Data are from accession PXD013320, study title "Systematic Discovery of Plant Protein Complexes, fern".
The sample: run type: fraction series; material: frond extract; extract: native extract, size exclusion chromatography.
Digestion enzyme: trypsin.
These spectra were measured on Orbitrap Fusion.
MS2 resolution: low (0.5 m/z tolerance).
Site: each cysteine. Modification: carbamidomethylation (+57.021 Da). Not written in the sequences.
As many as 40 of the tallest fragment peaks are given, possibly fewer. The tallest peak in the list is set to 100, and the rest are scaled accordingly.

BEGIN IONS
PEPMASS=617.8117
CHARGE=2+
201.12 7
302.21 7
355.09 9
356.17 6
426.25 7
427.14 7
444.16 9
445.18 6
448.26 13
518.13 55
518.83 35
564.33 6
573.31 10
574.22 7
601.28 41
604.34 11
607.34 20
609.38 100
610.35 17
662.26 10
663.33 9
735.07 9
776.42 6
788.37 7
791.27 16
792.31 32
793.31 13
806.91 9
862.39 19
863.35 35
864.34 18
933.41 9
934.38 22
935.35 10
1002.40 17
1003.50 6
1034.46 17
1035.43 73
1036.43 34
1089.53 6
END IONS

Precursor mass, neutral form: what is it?
Neutral mass: 1233.609 Da; formula: (m/z − 1.00728) × 2.

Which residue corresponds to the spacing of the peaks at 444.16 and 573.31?
Peak-to-peak difference 129.15; matches glutamate (E), residue mass 129.04.

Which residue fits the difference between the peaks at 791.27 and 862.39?
The residue matching the gap of 71.12 is alanine (A), residue mass 71.04.

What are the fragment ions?
448.26: y4 | 662.26: y6 | 791.27: y7 | 862.39: y8 | 933.41: y9 | 1034.46: y10 | 518.13: y10++ | 201.12: b2 | 302.21: b3 | 444.16: b5 | 573.31: b6 | 355.09: b4-H2O | 426.25: b5-H2O | 427.14: b5-NH3

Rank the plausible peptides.
SITAAEDVDVSK
Confidence: 0.99
Also possible: none in contention

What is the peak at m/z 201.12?
m/z 201.12, ion b2, the first 2 residues (SI), charge 1+.

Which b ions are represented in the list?
b2, b3, b5 and b6.